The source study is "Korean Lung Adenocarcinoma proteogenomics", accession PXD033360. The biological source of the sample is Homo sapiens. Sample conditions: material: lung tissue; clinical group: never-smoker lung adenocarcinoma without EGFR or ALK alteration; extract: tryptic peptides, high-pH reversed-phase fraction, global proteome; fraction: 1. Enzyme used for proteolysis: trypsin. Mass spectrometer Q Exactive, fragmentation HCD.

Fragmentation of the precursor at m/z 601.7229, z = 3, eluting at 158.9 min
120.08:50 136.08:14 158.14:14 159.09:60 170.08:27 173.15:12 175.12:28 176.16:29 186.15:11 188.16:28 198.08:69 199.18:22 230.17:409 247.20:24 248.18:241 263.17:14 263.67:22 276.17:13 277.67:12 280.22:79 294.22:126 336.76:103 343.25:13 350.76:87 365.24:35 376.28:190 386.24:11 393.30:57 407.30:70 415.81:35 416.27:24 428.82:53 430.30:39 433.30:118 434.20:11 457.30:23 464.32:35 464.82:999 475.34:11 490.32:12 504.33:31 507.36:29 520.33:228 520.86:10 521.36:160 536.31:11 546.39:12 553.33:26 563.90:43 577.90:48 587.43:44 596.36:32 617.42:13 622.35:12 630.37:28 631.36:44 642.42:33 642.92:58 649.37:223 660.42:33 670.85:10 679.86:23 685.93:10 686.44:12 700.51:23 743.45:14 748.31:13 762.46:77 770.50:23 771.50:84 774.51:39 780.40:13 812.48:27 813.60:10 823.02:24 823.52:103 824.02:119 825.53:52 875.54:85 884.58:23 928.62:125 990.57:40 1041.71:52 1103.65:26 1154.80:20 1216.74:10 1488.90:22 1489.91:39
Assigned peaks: 376.28 = y1; 433.30 = y2; 520.33 = y3; 649.37 = y4; 762.46 = y5; 875.54 = y6; 990.57 = y7; 1103.65 = y8; 1216.74 = y9; 587.43 = b1; 294.22 = b1^2; 700.51 = b2; 350.76 = b2^2; 813.60 = b3; 407.30 = b3^2; 928.62 = b4; 464.82 = b4^2; 1041.71 = b5; 521.36 = b5^2; 1154.80 = b6; 577.90 = b6^2; 642.42 = b7^2; 685.93 = b8^2; 416.27 = y2-NH3; 631.36 = y4-H2O; 230.17 = whole tag; 686.44 = b8^2 iso1
Peptide candidates:
1) (tmt)-K(tmt)ILDLIESGK(tmt)	very strong
Mods: a TMT 6/10/11-plex tag on the N-terminus, a TMT 6/10/11-plex tag on K1 and a TMT 6/10/11-plex tag on K10
Molecular formula: C74[13C]12H150N15[15N]3O22
Monoisotopic mass: 1802.1486 Da
Error: -0.9 ppm
Bond coverage: 9 of 9
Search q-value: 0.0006
Protein's organism: Homo sapiens
Cleavage: one end was not made by the enzyme
Order not shown by the fragments: none